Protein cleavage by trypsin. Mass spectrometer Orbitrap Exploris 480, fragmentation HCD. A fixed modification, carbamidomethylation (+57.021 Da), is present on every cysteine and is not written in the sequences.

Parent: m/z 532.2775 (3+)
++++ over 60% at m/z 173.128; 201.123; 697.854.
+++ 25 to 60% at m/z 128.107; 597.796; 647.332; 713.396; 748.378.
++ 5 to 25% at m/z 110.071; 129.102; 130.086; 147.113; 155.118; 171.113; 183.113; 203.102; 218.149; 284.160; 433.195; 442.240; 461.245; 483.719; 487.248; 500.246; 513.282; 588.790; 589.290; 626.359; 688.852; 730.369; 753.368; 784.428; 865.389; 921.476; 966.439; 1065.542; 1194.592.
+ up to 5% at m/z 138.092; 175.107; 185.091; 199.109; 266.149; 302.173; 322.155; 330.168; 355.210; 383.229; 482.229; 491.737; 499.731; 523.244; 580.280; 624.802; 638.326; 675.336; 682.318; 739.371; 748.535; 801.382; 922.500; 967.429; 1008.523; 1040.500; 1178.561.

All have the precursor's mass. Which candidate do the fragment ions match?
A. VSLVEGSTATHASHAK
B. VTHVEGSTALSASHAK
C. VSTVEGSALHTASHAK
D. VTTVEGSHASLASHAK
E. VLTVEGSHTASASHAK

Candidate D: VTTVEGSHASLASHAK. Per candidate, the matched b and y ions number 6 for A, 10 for B, 6 for C, 19 for D and 6 for E.

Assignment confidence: 99%
Interpreted peaks: y1 (147.113), y2 (218.149), y3 (355.210), y4 (442.240), y5 (513.282), y6 (626.359), y7 (713.396), y8 (784.428), y9 (921.476), y9 2+ (461.245), y10 (1008.523), y11 (1065.542), y12 (1194.592), y12 2+ (597.796), y13 2+ (647.332), y14 2+ (697.854), y15 2+ (748.378), b2 (201.123), b3 (302.173), y1-H2O (129.102), y1-NH3 (130.086), y12-H2O 2+ (588.790), y12-NH3 2+ (589.290), y13-H2O 2+ (638.326), y14-H2O 2+ (688.852), y15-H2O 2+ (739.371), b2-H2O (183.113), b3-H2O (284.160), b4-H2O (383.229), a2 (173.128), int. TT-CO (175.107), int. TT-H2O (185.091), int. TT (203.102), int. TVE (330.168), H immonium (110.071)